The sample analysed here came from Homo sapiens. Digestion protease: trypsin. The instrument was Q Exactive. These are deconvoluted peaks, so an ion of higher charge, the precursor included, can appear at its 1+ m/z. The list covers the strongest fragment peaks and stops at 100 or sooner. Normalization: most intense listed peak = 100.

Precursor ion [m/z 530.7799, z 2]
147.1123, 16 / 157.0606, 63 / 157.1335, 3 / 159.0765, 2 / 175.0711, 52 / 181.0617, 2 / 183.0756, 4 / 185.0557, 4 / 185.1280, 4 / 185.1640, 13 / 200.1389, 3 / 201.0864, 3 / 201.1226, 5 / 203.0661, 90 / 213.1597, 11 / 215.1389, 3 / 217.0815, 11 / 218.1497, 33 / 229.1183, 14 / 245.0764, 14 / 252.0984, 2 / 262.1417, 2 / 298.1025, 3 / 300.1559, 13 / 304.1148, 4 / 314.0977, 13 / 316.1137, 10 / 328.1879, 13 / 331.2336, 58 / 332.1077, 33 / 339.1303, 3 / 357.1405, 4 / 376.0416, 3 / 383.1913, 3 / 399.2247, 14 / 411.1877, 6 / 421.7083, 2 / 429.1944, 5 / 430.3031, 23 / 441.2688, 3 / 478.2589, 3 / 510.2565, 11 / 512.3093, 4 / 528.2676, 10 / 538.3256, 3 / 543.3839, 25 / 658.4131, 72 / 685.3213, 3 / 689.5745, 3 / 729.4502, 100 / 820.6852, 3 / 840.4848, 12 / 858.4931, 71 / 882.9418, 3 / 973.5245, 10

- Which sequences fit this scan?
  SDEADLVLAK - high

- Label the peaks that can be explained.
  729.45 (y7), 203.07 (b2), 658.41 (y6), 858.49 (y8), 331.23 (y3), 175.07 (a2), 218.15 (y2), 332.11 (b3), 543.38 (y5), 430.30 (y4), 147.11 (y1), 229.12 (internal DL), 245.08 (internal DE), 399.22 (internal ADLV), 328.19 (internal DLV), 314.10 (b3-H2O), 185.16 (internal LV-CO), 300.16 (internal ADL), 840.48 (y8-H2O), 213.16 (internal LV), 217.08 (internal DE-CO), 316.11 (internal DEA), 973.52 (y9), 429.19 (internal EADL), 201.12 (y2-NH3), 183.08 (internal EA-H2O), 185.13 (internal LA), 304.11 (a3), 185.06 (b2-H2O), 157.13 (internal LA-CO), 478.26 (y9-H2O^2), 298.10 (internal DEA-H2O), 441.27 (internal DLVL), 201.09 (internal EA), 200.14 (y2-H2O)

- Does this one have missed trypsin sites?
  Count: 0.